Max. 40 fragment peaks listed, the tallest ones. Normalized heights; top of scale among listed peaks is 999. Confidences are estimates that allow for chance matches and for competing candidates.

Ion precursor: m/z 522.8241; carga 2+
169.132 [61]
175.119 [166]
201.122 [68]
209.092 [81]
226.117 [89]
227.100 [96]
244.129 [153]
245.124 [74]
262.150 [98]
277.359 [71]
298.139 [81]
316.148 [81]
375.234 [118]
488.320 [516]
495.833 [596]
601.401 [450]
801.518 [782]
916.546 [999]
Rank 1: KDSLLLLSR
Confidence: secure
Alternatives: none found
Modified residues: none | Molecular formula: C46H85N13O14 | Precursor mass error: -0.2 ppm | Share of listed intensity explained: 82% | Bond coverage: 7 of 8 | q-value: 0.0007 | Cleavage: one end was not made by the enzyme | Stretches of unproven order: S3-L4
Peak identities: y8 (916.546), y7 (801.518), y4 (488.320), y5 (601.401), y1 (175.119), b2 (244.129), y3 (375.234), y2 (262.150), b2-NH3 (227.100), b2-H2O (226.117), internal-DSL-H2O (298.139), internal-DSL (316.148), y2-NH3 (245.124), internal-SL (201.122)

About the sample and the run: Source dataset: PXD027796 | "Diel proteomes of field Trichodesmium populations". Recorded for this sample: organism: Trichodesmium; material: colonies of mixed morphology; setting: open ocean surface, subtropical Atlantic; extract: SDS protein extract, tryptic digest. Proteins were proteolysed with trypsin. Data acquired on Q Exactive HF.